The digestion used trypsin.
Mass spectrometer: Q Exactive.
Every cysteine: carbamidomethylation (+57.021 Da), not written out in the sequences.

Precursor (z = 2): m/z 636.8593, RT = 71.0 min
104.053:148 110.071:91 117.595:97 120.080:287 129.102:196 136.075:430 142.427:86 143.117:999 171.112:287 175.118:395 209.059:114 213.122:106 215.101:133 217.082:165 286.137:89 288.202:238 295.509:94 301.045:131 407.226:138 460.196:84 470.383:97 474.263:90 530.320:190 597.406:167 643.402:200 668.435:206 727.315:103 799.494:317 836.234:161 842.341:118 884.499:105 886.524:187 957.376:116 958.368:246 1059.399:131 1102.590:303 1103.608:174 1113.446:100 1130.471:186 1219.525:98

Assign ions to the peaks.
175.118 y1 +R, 288.202 y2 +L, 530.320 y4 +LE, 643.402 y5 +I, 799.494 y7 +GV, 886.524 y8 +S, 1102.590 y10 +DT, 171.112 b2 +GI, 286.137 b3 +D, 143.117 a2

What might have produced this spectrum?
GIDTSGVILELR
Estimated confidence: 0.99

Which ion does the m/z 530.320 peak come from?
That's y4 at m/z 530.320, in other words the last 4 residues (LELR), charge 1+.

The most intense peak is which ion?
That peak, m/z 143.117, is a2: the first 2 residues (GI), charge 1+, minus CO.

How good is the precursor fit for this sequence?
Against the calculated m/z of 636.8615, the error is -3.5 ppm.

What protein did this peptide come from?
Transcriptional regulator, NifA subfamily, Fis Family (NITMOv2_4005, A0A0K2GHP8), residues 416 to 427.